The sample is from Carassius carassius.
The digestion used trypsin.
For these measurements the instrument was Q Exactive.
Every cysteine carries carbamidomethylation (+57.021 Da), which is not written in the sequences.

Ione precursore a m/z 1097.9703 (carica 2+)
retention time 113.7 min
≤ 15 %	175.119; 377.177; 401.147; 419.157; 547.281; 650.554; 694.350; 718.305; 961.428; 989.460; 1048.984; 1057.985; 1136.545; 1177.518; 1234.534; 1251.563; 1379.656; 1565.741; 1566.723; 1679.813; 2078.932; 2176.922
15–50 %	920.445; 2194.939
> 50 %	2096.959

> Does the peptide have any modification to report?
Yes, record phosphorylation on S11.

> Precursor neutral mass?
2193.926 Da = 2 × (m/z − 1.00728).

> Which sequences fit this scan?
GMTELGEKDFS(ph)PEFGLSDR
Match confidence: 99%

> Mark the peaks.
- 175.12: y1
- 377.18: y3
- 401.15: b4-18
- 419.16: b4
- 547.28: y5
- 694.35: y6
- 718.31: b7
- 920.45: y8
- 961.43: b9
- 989.46: y9-98
- 1048.98: precursor-98(2+)
- 1177.52: b11-98
- 1251.56: y11-98
- 1379.66: y12-98
- 2194.94: precursor

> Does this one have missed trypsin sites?
1 in total, after K8.